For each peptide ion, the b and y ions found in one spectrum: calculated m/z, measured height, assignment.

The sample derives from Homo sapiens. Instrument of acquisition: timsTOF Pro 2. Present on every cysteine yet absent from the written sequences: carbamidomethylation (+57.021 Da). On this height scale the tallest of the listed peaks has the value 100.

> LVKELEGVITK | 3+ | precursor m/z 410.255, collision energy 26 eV
361.245|72(y3) 460.313|44(y4) 508.803|100(y9++) 517.334|98(y5) 558.337|75(y10++)
646.377|55(y6) 759.461|56(y7) 769.445|83(b7) 868.514|53(b8) 888.504|82(y8)

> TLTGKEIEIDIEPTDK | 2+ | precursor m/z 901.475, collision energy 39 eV
373.208|83(b4) 460.240|100(y4) 501.303|67(b5) 589.283|8(y5) 630.346|97(b6)
702.367|98(y6) 743.430|64(b7) 817.394|43(y7) 872.472|47(b8) 930.478|33(y8)
985.556|71(b9) 1059.521|81(y9) 1100.583|76(b10) 1172.604|8(y10) 1213.667|43(b11)
1301.647|69(y11) 1342.710|52(b12) 1429.742|24(y12)

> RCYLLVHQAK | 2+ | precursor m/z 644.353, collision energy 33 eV
695.420|75(y6) 706.370|50(b5) 805.439|71(b6) 808.504|100(y7) 942.498|41(b7)

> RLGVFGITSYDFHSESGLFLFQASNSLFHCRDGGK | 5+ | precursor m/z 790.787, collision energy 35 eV
327.214|18(b3) 372.232|17(b7++) 376.183|13(y4) 426.282|18(b4) 573.351|21(b5)
630.372|15(b6) 678.851|28(b12++) 689.320|20(y12++) 692.314|14(y6) 724.839|29(y13++)
743.456|12(b7) 747.380|35(b13++) 788.868|100(y14++) 790.896|41(b14++) 829.373|12(y7)
844.504|19(b8) 855.418|21(b15++) 862.402|40(y15++) 898.934|31(b16++) 918.944|28(y16++)
927.444|33(b17++) 976.442|16(y8) 983.987|31(b18++) 992.478|18(y17++) 1057.521|66(b19++)
1094.599|15(b10) 1114.063|16(b20++) 1187.597|12(b21++) 1209.626|10(b11) 1229.084|14(y22++)
1290.601|5(y11) 1493.754|2(b13)

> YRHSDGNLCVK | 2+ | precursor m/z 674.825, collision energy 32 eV
406.212|100(y3) 659.290|58(b5) 690.360|86(y6) 716.311|86(b6) 830.354|70(b7)
1029.478|96(y9) 1103.469|66(b9) 1202.537|45(b10)

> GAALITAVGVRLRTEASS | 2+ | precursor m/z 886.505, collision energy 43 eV
313.187|78(b4) 426.271|100(b5) 527.319|87(b6) 650.310|56(y6) 1009.615|92(b11)

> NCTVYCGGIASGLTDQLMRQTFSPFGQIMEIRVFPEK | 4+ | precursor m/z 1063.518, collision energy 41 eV
275.081|53(b2) 376.129|71(b3) 475.197|100(b4) 638.260|83(b5) 798.291|75(b6)
1025.418|48(b9) 1096.455|36(b10) 1183.487|41(b11)

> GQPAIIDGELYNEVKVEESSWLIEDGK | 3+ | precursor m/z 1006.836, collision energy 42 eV
354.177|44(b4) 448.204|59(y4) 467.261|57(b5) 561.288|69(y5) 580.345|53(b6)
674.372|32(y6) 695.372|7(b7) 809.920|68(y14++) 874.441|42(y15++) 881.436|52(b9)
947.483|75(y8) 992.997|63(b18++) 994.520|43(b10) 1134.057|72(y19++) 1162.568|54(y20++)
1163.558|100(y10) 1220.082|61(y21++) 1276.624|34(y22++) 1292.600|20(y11) 1417.211|34(y25++)

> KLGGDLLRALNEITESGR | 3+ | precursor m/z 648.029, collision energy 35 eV
299.208|55(b3) 356.229|91(b4) 519.327|72(b10++) 545.280|66(y10++) 584.340|83(b6)
623.331|77(y11++) 697.412|45(b13++) 697.424|100(b7) 853.525|52(b8) 1018.516|42(y9)
1089.553|7(y10) 1245.655|68(y11)

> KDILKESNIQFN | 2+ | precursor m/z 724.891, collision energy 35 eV
280.129|48(y2) 408.188|66(y3) 470.297|71(b4) 598.392|100(b5) 727.435|62(b6)
851.389|26(y7) 928.510|29(b8) 979.484|42(y8) 1041.594|16(b9) 1169.652|28(b10)

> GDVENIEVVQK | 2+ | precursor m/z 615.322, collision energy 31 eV
272.124|47(b3) 275.171|29(y2) 374.240|43(y3) 401.167|50(b4) 473.308|61(y4)
515.210|43(b5) 602.351|71(y5) 628.294|32(b6) 715.435|46(y6) 757.336|20(b7)
829.478|100(y7) 856.405|48(b8) 958.520|73(y8) 1057.589|35(y9) 1083.532|8(b10)

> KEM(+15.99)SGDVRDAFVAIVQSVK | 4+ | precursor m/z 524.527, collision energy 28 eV
246.181|66(y2) 333.213|64(y3) 461.272|53(y4) 517.732|46(b9++) 553.251|53(b10++)
560.340|87(y5) 626.785|71(b11++) 664.261|44(b6) 673.424|48(y6) 676.319|73(b12++)
711.838|62(b13++) 744.461|100(y7) 768.380|66(b14++) 1252.563|4(b11)